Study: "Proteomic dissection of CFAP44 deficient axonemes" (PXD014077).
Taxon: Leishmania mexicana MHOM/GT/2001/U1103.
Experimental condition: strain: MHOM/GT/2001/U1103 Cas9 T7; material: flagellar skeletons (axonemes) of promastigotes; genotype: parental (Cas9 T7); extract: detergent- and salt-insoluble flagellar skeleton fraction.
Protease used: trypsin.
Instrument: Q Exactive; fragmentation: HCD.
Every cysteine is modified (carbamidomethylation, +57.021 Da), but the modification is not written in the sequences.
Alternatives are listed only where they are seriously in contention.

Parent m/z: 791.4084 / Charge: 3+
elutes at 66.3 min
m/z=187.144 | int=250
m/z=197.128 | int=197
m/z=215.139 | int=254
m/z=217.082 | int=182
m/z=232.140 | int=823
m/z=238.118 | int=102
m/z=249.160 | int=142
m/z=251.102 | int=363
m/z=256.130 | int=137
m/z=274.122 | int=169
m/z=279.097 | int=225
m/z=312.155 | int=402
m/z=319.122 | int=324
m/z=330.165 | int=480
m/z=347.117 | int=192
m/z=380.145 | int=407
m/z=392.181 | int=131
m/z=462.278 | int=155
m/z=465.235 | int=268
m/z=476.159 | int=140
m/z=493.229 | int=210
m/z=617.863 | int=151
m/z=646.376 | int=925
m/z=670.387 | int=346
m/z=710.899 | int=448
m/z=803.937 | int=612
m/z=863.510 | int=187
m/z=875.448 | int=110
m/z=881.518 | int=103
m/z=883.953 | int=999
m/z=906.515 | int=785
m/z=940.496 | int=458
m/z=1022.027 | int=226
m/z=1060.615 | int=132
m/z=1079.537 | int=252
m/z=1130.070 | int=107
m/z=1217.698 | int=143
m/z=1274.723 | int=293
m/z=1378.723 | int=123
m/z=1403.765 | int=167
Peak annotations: y2 232.140, y6 670.387, y8²⁺ 462.278, y11²⁺ 617.863, y12²⁺ 646.376, y13²⁺ 710.899, y14²⁺ 803.937, y15²⁺ 883.953, y16²⁺ 940.496, y17²⁺ 1022.027, y18²⁺ 1079.537, y19²⁺ 1130.070, b2 215.139, b3 330.165, b4 493.229, y8-NH3 906.515, y11-NH3 1217.698, y12-NH3 1274.723, y13-NH3 1403.765, b2-H2O 197.128, b3-H2O 312.155, a2 187.144, a4 465.235, int. TD 217.082, int. GPT-H2O 238.118, int. DY-CO 251.102, int. GPT 256.130, int. LC 274.122, int. DY 279.097, int. CW-CO 319.122, int. CW 347.117, int. TDY 380.145, int. DYL 392.181, int. CWE 476.159
Proposed peptides: {"ITDYLCWEGPTIPRPVLEGR": 0.99}
Elemental formula: C107H166N28O31S
Theoretical neutral mass: 2371.1995 Da
Mass error: +1.7 ppm
Bond coverage: 12 of 19
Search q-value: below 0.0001
Source protein: Elongation factor-1 gamma (LMXM_09_0970, E9AMU9)
Location: 382-401
Measured neutral mass: 2371.203 Da
Order taken from the database: P10-I12, P13-R14, P15-E18, G19-R20